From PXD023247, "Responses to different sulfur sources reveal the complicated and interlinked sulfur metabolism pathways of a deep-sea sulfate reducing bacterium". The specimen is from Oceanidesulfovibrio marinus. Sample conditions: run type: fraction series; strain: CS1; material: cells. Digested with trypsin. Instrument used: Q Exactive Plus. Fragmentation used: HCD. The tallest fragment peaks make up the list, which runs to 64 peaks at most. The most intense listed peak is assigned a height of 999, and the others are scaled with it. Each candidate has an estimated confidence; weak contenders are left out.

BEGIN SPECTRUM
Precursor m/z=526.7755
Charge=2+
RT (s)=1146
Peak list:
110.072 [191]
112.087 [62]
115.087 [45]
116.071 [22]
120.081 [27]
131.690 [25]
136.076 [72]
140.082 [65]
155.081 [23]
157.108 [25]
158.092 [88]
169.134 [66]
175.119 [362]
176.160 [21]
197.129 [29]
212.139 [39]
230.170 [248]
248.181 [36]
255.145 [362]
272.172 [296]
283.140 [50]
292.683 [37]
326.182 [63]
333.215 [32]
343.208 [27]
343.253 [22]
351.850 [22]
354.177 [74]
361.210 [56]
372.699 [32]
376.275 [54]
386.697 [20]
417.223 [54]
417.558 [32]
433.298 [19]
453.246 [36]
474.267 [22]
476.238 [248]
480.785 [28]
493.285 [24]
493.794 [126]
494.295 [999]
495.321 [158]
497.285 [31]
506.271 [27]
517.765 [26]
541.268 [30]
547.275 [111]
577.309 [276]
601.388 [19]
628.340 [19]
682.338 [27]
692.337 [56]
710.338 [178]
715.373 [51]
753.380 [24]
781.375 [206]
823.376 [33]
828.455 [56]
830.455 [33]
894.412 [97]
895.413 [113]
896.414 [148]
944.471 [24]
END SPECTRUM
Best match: (+229.16)-MDAYAPR - 99%
Modified residues: a TMT 6/10/11-plex tag on the N-terminus | Molecular formula: C43[13C]4H74N11[15N]O13S | Bond coverage: 6 of 6 | From protein: Fe-S-containing hydro-lyase (DQK91_19505, A0A6P1ZCN0) | Taxon: Oceanidesulfovibrio marinus | Order not shown by the fragments: none
Peak identities:
- 175.119: y1
- 272.172: y2
- 343.208: y3
- 506.271: y4
- 577.309: y5
- 692.337: y6
- 361.210: b1
- 476.238: b2
- 547.275: b3
- 710.338: b4
- 781.375: b5
- 157.108: y1-H2O
- 158.092: y1-NH3
- 255.145: y2-NH3
- 326.182: y3-NH3
- 333.215: a1
- 682.338: a4
- 753.380: a5
- 517.765: precursor-H2O²⁺
- 112.087: R-NH3 immonium
- 136.076: Y immonium
- 230.170: intact tag